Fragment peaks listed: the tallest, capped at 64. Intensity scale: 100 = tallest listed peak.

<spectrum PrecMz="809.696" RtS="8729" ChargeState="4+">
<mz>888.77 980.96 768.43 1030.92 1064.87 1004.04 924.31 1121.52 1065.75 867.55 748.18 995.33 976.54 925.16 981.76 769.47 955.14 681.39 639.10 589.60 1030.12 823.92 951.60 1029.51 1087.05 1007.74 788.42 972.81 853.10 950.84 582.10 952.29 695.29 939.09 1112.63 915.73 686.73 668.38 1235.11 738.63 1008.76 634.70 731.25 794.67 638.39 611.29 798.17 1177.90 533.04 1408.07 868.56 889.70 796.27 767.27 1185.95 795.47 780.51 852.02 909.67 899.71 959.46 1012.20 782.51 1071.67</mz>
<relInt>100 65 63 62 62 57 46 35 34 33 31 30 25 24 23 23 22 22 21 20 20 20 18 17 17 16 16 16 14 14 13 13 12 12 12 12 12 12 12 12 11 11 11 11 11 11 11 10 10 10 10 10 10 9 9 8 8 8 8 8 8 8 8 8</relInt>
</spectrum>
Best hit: INPESPNIQAIVIAPTRELAIQVSEELYK
Confidence in the match: high
Backbone bonds with an ion: 13 of 28
Species: Bacillus subtilis
Neutral mass: 3234.755 Da
Residues the ladder does not order: I1-N2, P3-P6, N7-A10, P15-E18, L19-A20, E25-K29
Explained peaks:
- b6+, 638.39
- y5+, 681.39
- b14++, 731.25
- y6+, 768.43
- y6+ 13C, 769.47
- y7+, 867.55
- y7+ 13C, 868.56
- y15++, 888.77
- y16++, 924.31
- b18++, 972.81
- b9-NH3+, 976.54
- y17++, 980.96
- y27+++, 1004.04
- y18++, 1030.12
- b20++, 1064.87
- y19++, 1087.05
- b21++, 1121.52
- b23++, 1235.11

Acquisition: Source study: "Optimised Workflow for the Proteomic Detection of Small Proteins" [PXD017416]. Species of origin: Bacillus subtilis subsp. subtilis str. 168. Recorded for this sample: strain: 168 trp+; material: cells; extract: Lys-C digest; method: LTQ Orbitrap Elite, CID. Precursors were fragmented using CID. Fragments were measured at unit resolution, so match them within 0.5 m/z.